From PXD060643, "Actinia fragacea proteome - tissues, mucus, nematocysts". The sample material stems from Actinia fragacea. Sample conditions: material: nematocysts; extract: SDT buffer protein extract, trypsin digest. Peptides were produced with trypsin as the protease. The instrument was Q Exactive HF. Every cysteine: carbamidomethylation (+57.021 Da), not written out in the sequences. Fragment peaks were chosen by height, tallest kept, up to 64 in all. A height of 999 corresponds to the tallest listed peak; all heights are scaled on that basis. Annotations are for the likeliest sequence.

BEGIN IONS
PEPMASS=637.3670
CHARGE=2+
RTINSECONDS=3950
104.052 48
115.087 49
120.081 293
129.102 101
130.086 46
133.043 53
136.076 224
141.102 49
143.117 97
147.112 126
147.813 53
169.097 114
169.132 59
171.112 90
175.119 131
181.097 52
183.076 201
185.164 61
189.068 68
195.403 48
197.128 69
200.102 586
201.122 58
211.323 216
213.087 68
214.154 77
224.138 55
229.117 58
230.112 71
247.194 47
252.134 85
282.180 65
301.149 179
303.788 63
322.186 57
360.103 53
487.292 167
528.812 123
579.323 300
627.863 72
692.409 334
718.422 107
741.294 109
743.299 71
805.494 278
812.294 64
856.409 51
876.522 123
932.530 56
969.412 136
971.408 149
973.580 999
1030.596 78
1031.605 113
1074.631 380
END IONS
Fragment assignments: y1 +R = 175.119, y2 +F = 322.186, y5 +GLS = 579.323, y6 +L = 692.409, y7 +I = 805.494, y8 +A = 876.522, y9 +P = 973.580, y9(2+) = 487.292, y10 +T = 1074.631, b2 +AQ = 200.102, b3 +T = 301.149, y10-H2O(2+) = 528.812, b2-NH3 = 183.076, internal PA-CO = 141.102, internal LG-CO = 143.117, internal PA = 169.097, internal LG = 171.112, internal LS = 201.122, internal QT = 230.112, internal PAI = 282.180, imm. F = 120.081
Candidates:
- AQTPAILGLSFR | 99%
PTMs: none; Chemical formula: C58H96N16O16; Calculated mass: 1272.7190 Da; Error: +0.3 ppm; Intensity explained: 63%; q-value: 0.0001; Order not shown by the fragments: A1-Q2, G8-S10